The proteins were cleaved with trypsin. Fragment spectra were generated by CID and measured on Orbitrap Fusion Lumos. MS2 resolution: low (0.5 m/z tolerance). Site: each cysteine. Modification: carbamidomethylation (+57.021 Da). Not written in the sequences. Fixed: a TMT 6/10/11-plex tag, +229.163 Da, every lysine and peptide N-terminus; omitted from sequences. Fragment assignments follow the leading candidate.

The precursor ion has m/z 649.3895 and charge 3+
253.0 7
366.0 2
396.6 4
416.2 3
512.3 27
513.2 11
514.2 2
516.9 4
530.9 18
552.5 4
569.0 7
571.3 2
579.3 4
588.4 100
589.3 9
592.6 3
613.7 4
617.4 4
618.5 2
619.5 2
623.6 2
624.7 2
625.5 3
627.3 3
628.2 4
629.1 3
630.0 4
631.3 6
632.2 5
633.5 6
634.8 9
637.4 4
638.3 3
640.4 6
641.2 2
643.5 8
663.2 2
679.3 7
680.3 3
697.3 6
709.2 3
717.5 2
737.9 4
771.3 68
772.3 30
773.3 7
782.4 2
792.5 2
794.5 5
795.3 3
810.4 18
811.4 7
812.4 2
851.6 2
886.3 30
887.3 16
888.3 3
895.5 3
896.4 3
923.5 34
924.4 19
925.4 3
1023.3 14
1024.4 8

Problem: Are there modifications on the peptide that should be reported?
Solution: None to report.

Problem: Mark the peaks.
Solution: 771.3 y7; 886.3 y8; 1023.3 y9; 512.3 y9++; 697.3 b5; 810.4 b6; 923.5 b7; 530.9 b8++; 588.4 b9++; 737.9 b12++; 679.3 b5-H2O; 680.3 b5-H2O isotope; 772.3 y7 isotope; 811.4 b6 isotope; 887.3 y8 isotope; 924.4 b7 isotope; 1024.4 y9 isotope

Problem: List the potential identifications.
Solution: GLLPSLLHDPMALLAR
Estimated confidence: 0.99